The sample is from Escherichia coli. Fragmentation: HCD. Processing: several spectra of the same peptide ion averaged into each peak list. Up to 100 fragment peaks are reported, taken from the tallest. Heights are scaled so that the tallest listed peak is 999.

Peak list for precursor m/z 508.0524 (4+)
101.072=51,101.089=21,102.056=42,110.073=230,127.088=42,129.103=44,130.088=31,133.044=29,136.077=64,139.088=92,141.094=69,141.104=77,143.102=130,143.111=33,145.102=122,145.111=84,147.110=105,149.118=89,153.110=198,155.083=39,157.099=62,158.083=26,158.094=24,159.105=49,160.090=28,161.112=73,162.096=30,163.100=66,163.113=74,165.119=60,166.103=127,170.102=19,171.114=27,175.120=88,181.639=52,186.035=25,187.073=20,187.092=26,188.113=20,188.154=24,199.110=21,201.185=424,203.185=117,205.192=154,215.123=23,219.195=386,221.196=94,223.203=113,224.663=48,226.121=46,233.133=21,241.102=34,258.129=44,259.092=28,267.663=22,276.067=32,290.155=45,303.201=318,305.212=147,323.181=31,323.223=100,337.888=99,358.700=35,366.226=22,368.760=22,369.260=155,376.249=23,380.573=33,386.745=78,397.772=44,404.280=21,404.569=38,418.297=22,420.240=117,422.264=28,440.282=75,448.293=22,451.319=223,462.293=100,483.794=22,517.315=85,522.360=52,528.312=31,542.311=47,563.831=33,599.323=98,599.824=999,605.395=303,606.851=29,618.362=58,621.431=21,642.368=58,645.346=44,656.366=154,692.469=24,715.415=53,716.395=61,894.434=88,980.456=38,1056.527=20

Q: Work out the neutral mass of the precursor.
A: 2028.180 Da = 4 × (m/z − 1.00728).

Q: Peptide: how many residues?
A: It has 10 residues.

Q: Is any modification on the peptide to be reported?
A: Yes, as follows: an iTRAQ 8-plex tag on the N-terminus, an iTRAQ 8-plex tag on K1, carbamidomethylation on C4 and an iTRAQ 8-plex tag on K10.

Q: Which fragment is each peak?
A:
ion	m/z
y1	451.319
y3	605.395
y3^2+	303.201
b1^2+	369.260
b2^2+	397.772
b3^2+	462.293
b4^2+	542.311
b5^2+	599.824
b6^2+	656.366
E immonium	102.056
C(cam) immonium	133.044
tag ion	305.212

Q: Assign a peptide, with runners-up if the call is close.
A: (+304.21)-K(+304.21)GEC(+57.02)DLIPGK(+304.21)
Confidence in the match: 99%

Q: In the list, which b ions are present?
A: b1, b2, b3, b4, b5 and b6.

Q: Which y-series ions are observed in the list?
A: y1 and y3.

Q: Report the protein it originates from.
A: Respiratory nitrate reductase 1 alpha chain (narG, P09152), residues 872 to 881; the same sequence is also encoded elsewhere (other genes: 1).

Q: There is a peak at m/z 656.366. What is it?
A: The peak at m/z 656.366 comes from b6^2+, that is, the first 6 residues (KGECDL), charge 2+.